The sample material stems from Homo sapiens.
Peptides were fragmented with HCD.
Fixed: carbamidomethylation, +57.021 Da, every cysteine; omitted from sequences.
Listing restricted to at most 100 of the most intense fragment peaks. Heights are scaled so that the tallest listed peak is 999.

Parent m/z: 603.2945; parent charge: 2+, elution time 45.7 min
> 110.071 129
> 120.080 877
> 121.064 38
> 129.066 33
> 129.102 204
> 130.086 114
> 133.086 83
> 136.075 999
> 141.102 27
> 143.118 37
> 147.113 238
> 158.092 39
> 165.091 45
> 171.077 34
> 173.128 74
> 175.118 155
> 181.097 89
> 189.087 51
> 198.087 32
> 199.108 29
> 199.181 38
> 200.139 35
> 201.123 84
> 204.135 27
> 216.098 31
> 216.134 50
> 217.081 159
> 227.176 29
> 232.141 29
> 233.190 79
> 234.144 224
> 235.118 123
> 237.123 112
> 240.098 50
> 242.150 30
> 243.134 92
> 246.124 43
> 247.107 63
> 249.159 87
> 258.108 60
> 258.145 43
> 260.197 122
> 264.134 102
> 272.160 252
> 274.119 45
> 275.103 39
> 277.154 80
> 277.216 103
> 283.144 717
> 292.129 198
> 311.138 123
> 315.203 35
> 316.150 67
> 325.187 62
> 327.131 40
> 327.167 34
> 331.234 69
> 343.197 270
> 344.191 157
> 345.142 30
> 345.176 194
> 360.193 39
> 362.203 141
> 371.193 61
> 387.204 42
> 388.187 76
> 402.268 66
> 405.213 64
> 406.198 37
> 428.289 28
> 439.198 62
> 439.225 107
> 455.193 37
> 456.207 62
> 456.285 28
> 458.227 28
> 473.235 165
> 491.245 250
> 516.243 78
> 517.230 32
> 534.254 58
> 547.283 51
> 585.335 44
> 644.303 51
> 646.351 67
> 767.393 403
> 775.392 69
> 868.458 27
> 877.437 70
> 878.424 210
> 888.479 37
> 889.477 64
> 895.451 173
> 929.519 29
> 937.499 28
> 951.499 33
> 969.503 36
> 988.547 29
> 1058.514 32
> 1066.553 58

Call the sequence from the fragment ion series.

The precursor ion at m/z 603.2945 carries charge 2+, so its neutral mass is 1204.574 Da.

The y ions, taken from the C-terminus, build up from water plus a proton (19.018):
y1 147.113: +128.095 = K
y2 234.144: +87.031 = S
y3 362.203: +128.059 = Q
y4 491.245: +129.042 = E
y6 767.393: +276.148 = a gap consistent with L/I + Y
y7 895.451: +128.058 = Q
y8 1058.514: +163.063 = Y
Subtracting the last y ion from MH+: 147.07 = F

b ions in order from the N-terminus, measured from a proton (1.007):
b2 311.138: +310.131 = a gap consistent with F + Y
b3 439.198: +128.060 = Q

Combined: FYQ[276.148]EQSK. These steps give only the mass of each gap.

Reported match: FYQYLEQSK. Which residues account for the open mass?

276.148: YL, 276.147 by calculation
Whole peptide: calculated 1204.576 Da, measured 1204.574.

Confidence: firm
Fragment assignments: 120.080 [immonium F] | 129.102 [y1-H2O] | 130.086 [y1-NH3] | 136.075 [immonium Y] | 147.113 [y1] | 198.087 [QS-H2O internal] | 216.098 [QS internal] | 216.134 [y2-H2O] | 234.144 [y2] | 237.123 [y4-H2O²⁺] | 240.098 [EQ-H2O internal] | 243.134 [LE internal] | 246.124 [y4²⁺] | 249.159 [YL-CO internal] | 258.108 [EQ internal] | 264.134 [YQ-CO internal] | 277.154 [YL internal] | 283.144 [a2] | 292.129 [YQ internal] | 311.138 [b2] | 327.131 [EQS-H2O internal] | 344.191 [y3-H2O] | 345.142 [EQS internal] | 345.176 [y3-NH3] | 362.203 [y3] | 371.193 [LEQ internal] | 388.187 [YLE-H2O internal] | 405.213 [QYL internal] | 406.198 [YLE internal] | 439.198 [b3] | 439.225 [y7-H2O²⁺] | 455.193 [YQY internal] | 458.227 [LEQS internal] | 473.235 [y4-H2O] | 491.245 [y4] | 534.254 [QYLE internal] | 767.393 [y6] | 877.437 [y7-H2O] | 878.424 [y7-NH3] | 895.451 [y7] | 1058.514 [y8]